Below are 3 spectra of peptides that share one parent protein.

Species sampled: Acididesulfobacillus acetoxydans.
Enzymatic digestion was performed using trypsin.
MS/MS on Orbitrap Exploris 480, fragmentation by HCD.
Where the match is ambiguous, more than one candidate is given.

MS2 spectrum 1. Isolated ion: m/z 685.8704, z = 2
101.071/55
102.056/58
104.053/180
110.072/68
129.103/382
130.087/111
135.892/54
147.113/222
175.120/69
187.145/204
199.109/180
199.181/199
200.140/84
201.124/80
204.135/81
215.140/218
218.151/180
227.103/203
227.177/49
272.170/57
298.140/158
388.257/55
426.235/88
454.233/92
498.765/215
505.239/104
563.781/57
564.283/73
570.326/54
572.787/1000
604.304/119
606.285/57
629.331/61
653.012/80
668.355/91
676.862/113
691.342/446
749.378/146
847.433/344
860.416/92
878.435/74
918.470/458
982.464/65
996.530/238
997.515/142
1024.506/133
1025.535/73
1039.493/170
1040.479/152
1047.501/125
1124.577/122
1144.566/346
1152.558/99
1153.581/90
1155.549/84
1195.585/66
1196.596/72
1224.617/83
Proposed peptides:
1) LLPEAGVSVGESGR, confident, 99%
Marked peaks: 175.120: y1 | 505.239: y5 | 604.304: y6 | 691.342: y7 | 847.433: y9 | 918.470: y10 | 1144.566: y12 | 572.787: y12(2+) | 629.331: y13(2+) | 227.177: b2 | 563.781: y12-18(2+) | 199.181: a2 | 676.862: parent-18(2+) | 199.109: int. PE-28 | 227.103: int. PE | 298.140: int. PEA | 454.233: int. PEAGV | 102.056: imm E | 564.283: y12-18(2+) 13C

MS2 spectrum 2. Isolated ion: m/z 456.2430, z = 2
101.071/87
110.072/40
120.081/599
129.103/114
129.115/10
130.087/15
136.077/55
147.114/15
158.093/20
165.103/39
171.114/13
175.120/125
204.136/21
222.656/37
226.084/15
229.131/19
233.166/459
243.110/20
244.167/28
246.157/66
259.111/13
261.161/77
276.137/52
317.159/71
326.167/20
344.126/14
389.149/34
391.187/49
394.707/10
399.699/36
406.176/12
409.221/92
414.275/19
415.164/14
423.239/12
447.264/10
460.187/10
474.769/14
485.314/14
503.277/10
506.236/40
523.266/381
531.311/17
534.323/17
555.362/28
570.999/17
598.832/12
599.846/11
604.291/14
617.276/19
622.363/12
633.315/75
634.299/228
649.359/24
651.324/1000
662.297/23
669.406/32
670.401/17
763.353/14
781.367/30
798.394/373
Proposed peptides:
1) LFQNYAR, confident, 99%
Marked peaks: 175.120: y1 | 246.157: y2 | 409.221: y3 | 523.266: y4 | 651.324: y5 | 326.167: y5(2+) | 798.394: y6 | 399.699: y6(2+) | 261.161: b2 | 158.093: y1-17 | 229.131: y2-17 | 506.236: y4-17 | 634.299: y5-17 | 781.367: y6-17 | 391.187: y6-17(2+) | 233.166: a2 | 243.110: int. QN | 276.137: int. FQ | 406.176: int. QNY | 101.071: imm Q | 120.081: imm F | 129.115: imm R | 136.077: imm Y

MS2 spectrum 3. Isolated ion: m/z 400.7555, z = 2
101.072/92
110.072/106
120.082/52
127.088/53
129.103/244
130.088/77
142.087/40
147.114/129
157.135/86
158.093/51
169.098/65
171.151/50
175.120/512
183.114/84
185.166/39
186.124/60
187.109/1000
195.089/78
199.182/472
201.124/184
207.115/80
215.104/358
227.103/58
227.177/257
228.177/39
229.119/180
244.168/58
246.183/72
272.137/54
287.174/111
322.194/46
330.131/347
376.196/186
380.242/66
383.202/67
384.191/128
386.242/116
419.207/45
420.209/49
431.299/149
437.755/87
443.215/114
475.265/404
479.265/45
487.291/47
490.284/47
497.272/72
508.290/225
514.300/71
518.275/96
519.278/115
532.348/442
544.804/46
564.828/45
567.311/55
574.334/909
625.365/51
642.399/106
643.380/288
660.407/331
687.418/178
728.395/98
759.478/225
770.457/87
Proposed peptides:
1) LLVVSNR, confident, 99%
Marked peaks: 175.120: y1 | 376.196: y3 | 475.265: y4 | 574.334: y5 | 687.418: y6 | 227.177: b2 | 158.093: y1-17 | 272.137: y2-17 | 199.182: a2
Apparently also in the isolation window: IDVDVQTGKVK/3 at m/z 401.23, with 147.114: y1 | 229.119: b2 | 246.183: y2 | 431.299: y4 | 443.215: b4 | 532.348: y5 | 660.407: y6 | 759.478: y7

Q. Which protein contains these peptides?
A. Alpha,alpha-trehalose-phosphate synthase [UDP-forming] A (DEACI_1038, A0A8S0Y270).

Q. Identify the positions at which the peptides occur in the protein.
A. LLVVSNR (3-9), LLPEAGVSVGESGR (468-481), LFQNYAR (503-509).

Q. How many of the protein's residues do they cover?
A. Together they cover 28 out of 765 residues (4%).